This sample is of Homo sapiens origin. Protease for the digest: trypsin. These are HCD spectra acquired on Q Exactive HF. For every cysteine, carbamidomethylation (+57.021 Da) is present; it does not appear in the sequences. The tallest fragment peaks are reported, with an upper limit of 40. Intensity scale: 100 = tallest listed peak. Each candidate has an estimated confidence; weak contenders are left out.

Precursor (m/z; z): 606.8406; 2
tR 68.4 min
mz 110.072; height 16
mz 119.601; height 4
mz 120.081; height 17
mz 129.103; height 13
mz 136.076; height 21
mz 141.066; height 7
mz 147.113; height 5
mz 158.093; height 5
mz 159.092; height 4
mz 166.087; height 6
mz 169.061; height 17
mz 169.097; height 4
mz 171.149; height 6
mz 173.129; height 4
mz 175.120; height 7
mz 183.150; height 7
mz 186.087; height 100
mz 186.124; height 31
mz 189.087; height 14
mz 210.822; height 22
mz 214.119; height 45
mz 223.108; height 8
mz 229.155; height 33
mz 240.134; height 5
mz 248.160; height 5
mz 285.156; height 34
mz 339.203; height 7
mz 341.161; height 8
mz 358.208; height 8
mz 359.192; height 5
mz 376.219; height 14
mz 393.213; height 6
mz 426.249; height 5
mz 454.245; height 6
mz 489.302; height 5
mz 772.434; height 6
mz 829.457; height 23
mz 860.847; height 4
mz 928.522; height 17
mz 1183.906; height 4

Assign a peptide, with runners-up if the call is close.
ANVVGPWIQTK (prob. 99%)

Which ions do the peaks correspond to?
b2 = 186.087; int(NV) = 214.119; b3 = 285.156; int(NV-CO) = 186.124; y7 = 829.457; y8 = 928.522; b2-NH3 = 169.061; y3 = 376.219; y1-H2O = 129.103; y3-H2O = 358.208; int(GPW) = 341.161; int(GPWI) = 454.245; y6 = 772.434; y4 = 489.302; y1 = 147.113; y3-NH3 = 359.192; a2 = 158.093; y2 = 248.160; imm. W = 159.092

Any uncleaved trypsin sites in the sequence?
No.